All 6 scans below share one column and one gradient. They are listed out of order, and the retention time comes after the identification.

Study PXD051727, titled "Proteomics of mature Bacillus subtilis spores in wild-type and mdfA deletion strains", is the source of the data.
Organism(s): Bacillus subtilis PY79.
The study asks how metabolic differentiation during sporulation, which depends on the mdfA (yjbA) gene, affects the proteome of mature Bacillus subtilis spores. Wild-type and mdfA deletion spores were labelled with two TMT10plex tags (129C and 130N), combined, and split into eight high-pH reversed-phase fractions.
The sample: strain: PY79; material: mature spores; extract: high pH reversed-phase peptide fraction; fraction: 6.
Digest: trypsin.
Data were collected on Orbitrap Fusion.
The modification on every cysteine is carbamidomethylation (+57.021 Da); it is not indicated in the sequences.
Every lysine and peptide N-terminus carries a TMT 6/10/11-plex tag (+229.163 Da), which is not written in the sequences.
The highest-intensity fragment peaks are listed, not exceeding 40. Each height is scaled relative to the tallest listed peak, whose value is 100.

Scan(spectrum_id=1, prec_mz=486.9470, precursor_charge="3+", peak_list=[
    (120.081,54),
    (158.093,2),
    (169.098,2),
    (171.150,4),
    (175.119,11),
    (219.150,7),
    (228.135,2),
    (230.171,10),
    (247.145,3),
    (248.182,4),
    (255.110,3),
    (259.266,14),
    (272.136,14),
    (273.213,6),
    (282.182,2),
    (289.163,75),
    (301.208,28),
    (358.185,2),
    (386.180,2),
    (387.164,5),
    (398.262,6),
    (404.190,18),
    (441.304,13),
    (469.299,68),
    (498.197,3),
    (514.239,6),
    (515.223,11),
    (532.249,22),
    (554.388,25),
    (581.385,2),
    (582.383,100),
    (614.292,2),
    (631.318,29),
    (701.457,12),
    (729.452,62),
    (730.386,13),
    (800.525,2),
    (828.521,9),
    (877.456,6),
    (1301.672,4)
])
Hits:
  APAIFVVQN[Deamidated]NR [99%]
Marked peaks:
175.12: y1
289.16: y2
404.19: y3
532.25: y4
631.32: y5
730.39: y6
877.46: y7
301.21: b1
398.26: b2
469.30: b3
582.38: b4
729.45: b5
828.52: b6
158.09: y1-NH3
272.14: y2-NH3
386.18: y3-H2O
387.16: y3-NH3
514.24: y4-H2O
515.22: y4-NH3
614.29: y5-NH3
273.21: a1
441.30: a3
554.39: a4
701.46: a5
800.53: a6
169.10: internal PA
219.15: internal FV-CO
228.14: internal VQ
247.15: internal FV
282.18: internal PAI
120.08: imm(F)
230.17: cleaved tag
Eluted at 60.2 min

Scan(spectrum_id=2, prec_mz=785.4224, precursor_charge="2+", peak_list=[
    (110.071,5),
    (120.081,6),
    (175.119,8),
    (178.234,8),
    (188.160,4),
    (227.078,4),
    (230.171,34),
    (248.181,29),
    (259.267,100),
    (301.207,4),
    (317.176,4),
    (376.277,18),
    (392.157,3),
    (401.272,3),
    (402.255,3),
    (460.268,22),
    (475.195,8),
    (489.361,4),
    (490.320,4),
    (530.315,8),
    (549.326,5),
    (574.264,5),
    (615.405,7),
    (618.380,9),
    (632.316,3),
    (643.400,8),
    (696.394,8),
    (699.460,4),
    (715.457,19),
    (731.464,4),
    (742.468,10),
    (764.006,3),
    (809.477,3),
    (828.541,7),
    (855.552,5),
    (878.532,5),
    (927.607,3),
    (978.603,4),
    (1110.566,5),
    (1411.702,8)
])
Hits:
  ATFFLEGN[Deamidated]WVR [90%]
Marked peaks:
175.12: y1
460.27: y3
632.32: y5
301.21: b1
402.26: b2
549.33: b3
696.39: b4
809.48: b5
1110.57: b8
120.08: imm(F)
230.17: cleaved tag
Eluted at 90.0 min

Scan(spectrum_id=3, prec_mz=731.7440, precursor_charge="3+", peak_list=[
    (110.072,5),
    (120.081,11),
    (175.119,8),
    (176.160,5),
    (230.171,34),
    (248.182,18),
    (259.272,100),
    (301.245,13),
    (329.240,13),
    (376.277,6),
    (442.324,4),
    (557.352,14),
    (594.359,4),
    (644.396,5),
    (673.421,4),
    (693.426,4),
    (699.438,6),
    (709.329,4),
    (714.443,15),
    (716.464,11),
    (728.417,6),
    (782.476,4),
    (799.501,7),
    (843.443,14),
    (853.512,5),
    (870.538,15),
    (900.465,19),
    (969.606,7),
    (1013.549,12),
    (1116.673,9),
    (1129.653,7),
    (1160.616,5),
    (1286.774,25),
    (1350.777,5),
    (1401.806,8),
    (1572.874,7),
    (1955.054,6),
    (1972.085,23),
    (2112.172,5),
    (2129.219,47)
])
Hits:
  VIDGNN[Deamidated]GLFVAM[Oxidation]PSKR [99%]
Marked peaks:
175.12: y1
716.46: y4
1350.78: y10
329.24: b1
442.32: b2
557.35: b3
728.42: b5
843.44: b6
900.47: b7
1013.55: b8
1160.62: b9
699.44: y4-NH3
799.50: y5-CH4SO
870.54: y6-CH4SO
969.61: y7-CH4SO
1116.67: y8-CH4SO
1286.77: y10-CH4SO
1401.81: y11-CH4SO
1572.87: y13-CH4SO
301.25: a1
120.08: imm(F)
230.17: cleaved tag
Eluted at 62.5 min

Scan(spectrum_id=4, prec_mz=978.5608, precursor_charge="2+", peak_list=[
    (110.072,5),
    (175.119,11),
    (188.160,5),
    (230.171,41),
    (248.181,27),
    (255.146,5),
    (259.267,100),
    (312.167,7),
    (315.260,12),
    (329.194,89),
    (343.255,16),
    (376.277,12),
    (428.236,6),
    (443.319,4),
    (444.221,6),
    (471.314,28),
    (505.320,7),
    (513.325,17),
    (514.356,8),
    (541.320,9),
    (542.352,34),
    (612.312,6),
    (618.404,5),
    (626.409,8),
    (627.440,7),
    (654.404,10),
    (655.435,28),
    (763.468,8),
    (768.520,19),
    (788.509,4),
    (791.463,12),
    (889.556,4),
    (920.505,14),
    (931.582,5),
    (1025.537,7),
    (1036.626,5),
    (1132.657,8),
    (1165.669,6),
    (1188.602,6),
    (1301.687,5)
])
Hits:
  LQAILYGGSIVPAN[Deamidated]GPR [99%]
Marked peaks:
175.12: y1
329.19: y3
444.22: y4
612.31: y6
1025.54: y11
1188.60: y12
1301.69: y13
343.26: b1
471.31: b2
542.35: b3
655.44: b4
768.52: b5
931.58: b6
1132.66: b9
255.15: y2-NH3
312.17: y3-NH3
315.26: a1
443.32: a2
514.36: a3
627.44: a4
230.17: cleaved tag
Eluted at 85.9 min

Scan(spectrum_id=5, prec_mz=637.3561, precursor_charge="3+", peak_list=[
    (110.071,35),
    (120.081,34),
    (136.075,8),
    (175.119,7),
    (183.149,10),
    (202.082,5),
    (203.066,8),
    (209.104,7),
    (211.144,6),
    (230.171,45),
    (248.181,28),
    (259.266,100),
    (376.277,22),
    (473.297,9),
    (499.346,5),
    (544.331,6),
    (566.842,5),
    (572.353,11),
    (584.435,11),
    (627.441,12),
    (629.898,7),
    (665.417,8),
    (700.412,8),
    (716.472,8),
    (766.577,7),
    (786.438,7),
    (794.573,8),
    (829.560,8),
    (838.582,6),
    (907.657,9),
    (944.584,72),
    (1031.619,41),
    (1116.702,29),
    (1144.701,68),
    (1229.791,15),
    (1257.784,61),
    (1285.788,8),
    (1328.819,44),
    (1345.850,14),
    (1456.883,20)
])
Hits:
  EKIN[Deamidated]SLIAQFSNS [99%]
Marked peaks:
716.47: b2
829.56: b3
944.58: b4
1031.62: b5
1144.70: b6
1257.78: b7
1328.82: b8
1456.88: b9
202.08: y2-H2O
203.07: y2-NH3
1116.70: a6
1229.79: a7
120.08: imm(F)
230.17: cleaved tag
Eluted at 85.9 min

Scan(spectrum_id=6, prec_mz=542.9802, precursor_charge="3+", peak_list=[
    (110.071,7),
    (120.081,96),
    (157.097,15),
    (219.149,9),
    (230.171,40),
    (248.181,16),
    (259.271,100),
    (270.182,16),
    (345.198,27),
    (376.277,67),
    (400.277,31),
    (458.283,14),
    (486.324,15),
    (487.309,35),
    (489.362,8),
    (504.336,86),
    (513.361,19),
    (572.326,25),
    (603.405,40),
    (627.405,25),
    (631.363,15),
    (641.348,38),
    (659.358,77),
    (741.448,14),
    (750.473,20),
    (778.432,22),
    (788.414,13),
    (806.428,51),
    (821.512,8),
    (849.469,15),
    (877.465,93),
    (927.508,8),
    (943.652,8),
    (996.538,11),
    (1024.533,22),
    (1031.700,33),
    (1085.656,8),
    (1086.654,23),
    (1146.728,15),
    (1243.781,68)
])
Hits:
  N[Deamidated]LNSFAFVQK [99%]
Marked peaks:
376.28: y1
504.34: y2
603.41: y3
750.47: y4
821.51: y5
345.20: b1
458.28: b2
572.33: b3
659.36: b4
806.43: b5
877.47: b6
1024.53: b7
486.32: y2-H2O
487.31: y2-NH3
641.35: b4-H2O
788.41: b5-H2O
631.36: a4
778.43: a5
849.47: a6
996.54: a7
120.08: imm(F)
230.17: cleaved tag
Eluted at 75.9 min